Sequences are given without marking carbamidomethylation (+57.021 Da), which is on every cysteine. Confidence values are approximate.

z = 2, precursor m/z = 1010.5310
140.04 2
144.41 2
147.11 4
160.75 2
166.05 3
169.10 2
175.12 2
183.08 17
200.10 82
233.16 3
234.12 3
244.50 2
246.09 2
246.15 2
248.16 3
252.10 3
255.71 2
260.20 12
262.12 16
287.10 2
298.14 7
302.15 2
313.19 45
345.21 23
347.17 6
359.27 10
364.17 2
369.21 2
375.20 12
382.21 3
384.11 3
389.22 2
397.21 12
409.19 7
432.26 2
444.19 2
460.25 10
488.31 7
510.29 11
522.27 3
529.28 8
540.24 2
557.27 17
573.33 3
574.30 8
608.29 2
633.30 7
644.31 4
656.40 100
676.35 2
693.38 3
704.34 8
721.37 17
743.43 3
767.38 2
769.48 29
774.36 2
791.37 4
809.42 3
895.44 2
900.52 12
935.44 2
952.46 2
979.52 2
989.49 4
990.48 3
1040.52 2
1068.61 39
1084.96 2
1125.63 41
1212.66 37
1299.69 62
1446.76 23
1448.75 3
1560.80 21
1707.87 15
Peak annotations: 147.11 y1, 260.20 y2, 359.27 y3, 488.31 y4, 656.40 y6, 769.48 y7, 900.52 y8, 1068.61 y10, 1125.63 y11, 1212.66 y12, 1299.69 y13, 1446.76 y14, 1560.80 y15, 1707.87 y16, 200.10 b2, 313.19 b3, 460.25 b4, 574.30 b5, 721.37 b6, 895.44 b8, 952.46 b9, 183.08 b2-NH3, 557.27 b5-NH3, 704.34 b6-NH3, 791.37 b7-NH3, 432.26 a4, 169.10 internal PA, 234.12 internal FN-CO, 262.12 internal FN, 298.14 internal PAE, 375.20 internal IFN, 397.21 internal PAEV, 409.19 internal FNF, 510.29 internal PAEVL, 522.27 internal IFNF
First choice: AQIFNFSSGPAMLPAEVLK
Assignment confidence: 99%
Also possible: -
PTMs: none
Calculated mass: 2019.0499 Da
Explained intensity: 84%
Bond coverage: 15 of 18
Organism: Escherichia coli
Order taken from the database: A1-Q2, P10-A11, P14-A15

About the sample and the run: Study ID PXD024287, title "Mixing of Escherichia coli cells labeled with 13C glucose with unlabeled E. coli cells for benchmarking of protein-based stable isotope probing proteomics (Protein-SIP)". The sample comes from Escherichia coli. SDT lysis at 95 °C, FASP tryptic digestion; 400 ng peptides on a C18 precolumn and 50 cm PepMap C18 EASY-Spray column, 140 min gradient, Q Exactive Plus, MS1 resolution 70,000. Conditions of this sample: strain: K-12; material: cell pellet; medium: M9 minimal medium with glucose. Protein digestion was performed with trypsin. The instrument was Q Exactive Plus, and the fragmentation method was HCD.